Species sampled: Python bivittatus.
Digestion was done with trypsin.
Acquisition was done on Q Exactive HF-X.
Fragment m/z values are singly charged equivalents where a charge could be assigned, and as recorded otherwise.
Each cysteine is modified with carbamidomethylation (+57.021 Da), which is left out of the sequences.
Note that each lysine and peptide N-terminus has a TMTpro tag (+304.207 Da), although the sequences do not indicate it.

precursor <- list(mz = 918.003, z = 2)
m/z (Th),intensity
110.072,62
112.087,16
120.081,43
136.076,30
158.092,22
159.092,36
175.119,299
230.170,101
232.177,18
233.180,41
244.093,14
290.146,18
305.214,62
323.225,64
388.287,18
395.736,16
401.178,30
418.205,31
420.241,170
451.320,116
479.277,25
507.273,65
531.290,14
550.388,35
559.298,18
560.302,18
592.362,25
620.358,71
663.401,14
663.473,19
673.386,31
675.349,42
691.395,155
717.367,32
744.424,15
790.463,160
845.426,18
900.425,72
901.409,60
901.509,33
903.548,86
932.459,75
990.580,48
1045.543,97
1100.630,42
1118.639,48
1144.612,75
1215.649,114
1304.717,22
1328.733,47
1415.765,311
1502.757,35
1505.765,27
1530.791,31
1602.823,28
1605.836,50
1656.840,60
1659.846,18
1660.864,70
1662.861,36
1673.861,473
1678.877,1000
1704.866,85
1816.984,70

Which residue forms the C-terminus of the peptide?
Arginine, written R.

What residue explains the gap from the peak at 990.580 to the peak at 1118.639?
The step is 128.059; glutamine (Q) has residue mass 128.059 and matches it.

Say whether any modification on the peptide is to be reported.
The answer is no.

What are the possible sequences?
* DSLAVLSQWIQDR: 99%

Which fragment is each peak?
y1 at 175.119; y2 at 290.146; y3 at 418.205; y4 at 531.290; y5 at 717.367; y6 at 845.426; y7 at 932.459; y8 at 1045.543; y9 at 1144.612; y10 at 1215.649; y11 at 1328.733; y12 at 1415.765; b1 at 420.241; b2 at 507.273; b3 at 620.358; b4 at 691.395; b5 at 790.463; b6 at 903.548; b7 at 990.580; b8 at 1118.639; b9 at 1304.717; y1-NH3 at 158.092; y3-NH3 at 401.178; b4-H2O at 673.386; b8-H2O at 1100.630; a2 at 479.277; a3 at 592.362; a4 at 663.401; QD internal at 244.093; R-NH3 immonium at 112.087; W immonium at 159.092; intact tag at 305.214

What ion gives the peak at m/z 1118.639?
m/z 1118.639 is due to b8, that is, the first 8 residues (DSLAVLSQ), charge 1+.

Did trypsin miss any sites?
No, none.